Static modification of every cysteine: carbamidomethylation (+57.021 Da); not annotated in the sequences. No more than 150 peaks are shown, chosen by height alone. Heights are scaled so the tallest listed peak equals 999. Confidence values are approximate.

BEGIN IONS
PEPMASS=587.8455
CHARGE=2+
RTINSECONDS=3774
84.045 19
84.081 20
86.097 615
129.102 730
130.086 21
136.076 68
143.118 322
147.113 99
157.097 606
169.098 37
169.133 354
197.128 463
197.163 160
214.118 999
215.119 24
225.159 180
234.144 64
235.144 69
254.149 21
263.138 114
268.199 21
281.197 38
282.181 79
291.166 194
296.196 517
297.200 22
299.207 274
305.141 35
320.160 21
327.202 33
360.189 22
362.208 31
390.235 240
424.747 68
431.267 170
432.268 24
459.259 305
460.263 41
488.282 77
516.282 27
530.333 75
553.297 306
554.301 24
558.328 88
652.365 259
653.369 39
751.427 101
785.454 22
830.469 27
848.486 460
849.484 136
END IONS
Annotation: 214.118 = b3, 129.102 = a2, 86.097 = immonium L/I, 157.097 = b2, 296.196 = internal PVV, 197.128 = internal PV, 848.486 = y8, 169.133 = internal PV-CO, 553.297 = y5, 459.259 = internal PVVY, 299.207 = a4, 652.365 = y6, 390.235 = y4, 291.166 = y3, 849.484 = y8 isotope, 263.138 = internal VY, 751.427 = y7, 147.113 = y1, 558.328 = internal PVVYV, 235.144 = internal VY-CO, 424.747 = y8^2+, 136.076 = immonium Y, 234.144 = y2, 460.263 = internal PVVY isotope, 653.369 = y6 isotope, 327.202 = b4, 362.208 = internal VVY, 830.469 = y8-H2O, 215.119 = b3 isotope, 554.301 = y5 isotope, 785.454 = b8, 297.200 = internal PVV isotope, 130.086 = y1-NH3, 320.160 = internal YVG, 84.081 = immonium K-NH3
Shortlist:
  GVGLPVVYVGSK: 0.99
PTMs: none; Theoretical neutral mass: 1173.6758 Da; Bonds covered: 10 of 11; Stretches of unproven order: G1-V2

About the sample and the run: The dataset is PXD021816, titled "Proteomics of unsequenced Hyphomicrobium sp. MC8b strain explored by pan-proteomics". Organism: Hyphomicrobium sp. MC8b. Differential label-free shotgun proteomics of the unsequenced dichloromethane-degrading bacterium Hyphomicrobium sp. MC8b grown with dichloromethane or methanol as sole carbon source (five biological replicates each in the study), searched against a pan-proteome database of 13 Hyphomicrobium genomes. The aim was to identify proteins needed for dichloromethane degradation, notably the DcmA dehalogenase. Protein digestion was performed with trypsin. These spectra were measured on Q Exactive HF.